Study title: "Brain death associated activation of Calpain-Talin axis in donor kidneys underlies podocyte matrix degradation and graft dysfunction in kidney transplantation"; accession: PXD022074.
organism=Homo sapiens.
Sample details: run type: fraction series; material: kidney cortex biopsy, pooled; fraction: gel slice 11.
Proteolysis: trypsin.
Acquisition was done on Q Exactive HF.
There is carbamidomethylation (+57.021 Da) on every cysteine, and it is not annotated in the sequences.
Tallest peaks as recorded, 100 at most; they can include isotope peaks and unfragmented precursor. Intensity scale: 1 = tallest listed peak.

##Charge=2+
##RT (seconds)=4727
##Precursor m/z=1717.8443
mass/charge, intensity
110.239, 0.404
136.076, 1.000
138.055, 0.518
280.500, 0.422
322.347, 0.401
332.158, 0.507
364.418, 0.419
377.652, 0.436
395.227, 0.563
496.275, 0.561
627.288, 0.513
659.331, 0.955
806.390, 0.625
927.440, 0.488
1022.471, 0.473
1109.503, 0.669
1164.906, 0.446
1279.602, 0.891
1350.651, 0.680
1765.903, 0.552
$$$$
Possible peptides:
1. VSYYNQATPGVLNYVTTNVAGLSSEFYTTFK (confidence 90%)
Modifications: none; Elemental formula: C158H232N36O50; Mass error: +0.7 ppm; Bonds covered: 9 of 30; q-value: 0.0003; Source protein: Isoform 2 of Acyl-coenzyme A thioesterase 11 (ACOT11, Q8WXI4-2); Taxon: Homo sapiens; Observed mass: 3433.674 Da
Assigned peaks:
395.227,y(3)
496.275,y(4)
659.331,y(5)
806.390,y(6)
1022.471,y(8)
1109.503,y(9)
1279.602,y(11)
1350.651,y(12)
627.288,b(5)
332.158,b(3)-H2O
136.076,imm(Y)